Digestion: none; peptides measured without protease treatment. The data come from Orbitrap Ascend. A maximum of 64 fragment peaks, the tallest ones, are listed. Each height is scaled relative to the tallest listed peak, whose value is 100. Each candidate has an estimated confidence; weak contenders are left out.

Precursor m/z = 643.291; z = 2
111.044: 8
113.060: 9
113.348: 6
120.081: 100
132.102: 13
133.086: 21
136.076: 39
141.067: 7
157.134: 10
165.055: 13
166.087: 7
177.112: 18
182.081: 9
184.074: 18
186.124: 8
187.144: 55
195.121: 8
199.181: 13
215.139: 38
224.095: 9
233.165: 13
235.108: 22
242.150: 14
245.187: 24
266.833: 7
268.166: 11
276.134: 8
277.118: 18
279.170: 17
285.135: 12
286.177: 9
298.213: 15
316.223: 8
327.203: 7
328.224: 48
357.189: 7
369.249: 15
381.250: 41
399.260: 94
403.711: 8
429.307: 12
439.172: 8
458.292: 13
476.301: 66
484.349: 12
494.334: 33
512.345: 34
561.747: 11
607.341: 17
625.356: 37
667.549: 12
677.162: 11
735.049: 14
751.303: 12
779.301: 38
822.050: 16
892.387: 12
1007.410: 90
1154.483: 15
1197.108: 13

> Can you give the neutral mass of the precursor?
From (m/z − 1.00728) × 2 we get 1284.567 Da.

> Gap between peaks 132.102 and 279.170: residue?
A gap of 147.068 fits phenylalanine (F), residue mass 147.068.

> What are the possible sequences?
FHSEDYIDFL, 0.99

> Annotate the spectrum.
120.081 -> imm F, 132.102 -> y1+, 136.076 -> imm Y, 279.170 -> y2+, 285.135 -> b2+, 751.303 -> a6+, 779.301 -> b6+, 892.387 -> b7+, 1007.410 -> b8+, 1154.483 -> b9+

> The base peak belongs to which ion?
The ion imm F gives the peak at m/z 120.081; it corresponds to the immonium ion of phenylalanine.

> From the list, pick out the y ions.
y1 and y2.

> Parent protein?
Histone deacetylase 3 (HDAC3, O15379), residues 61 to 70.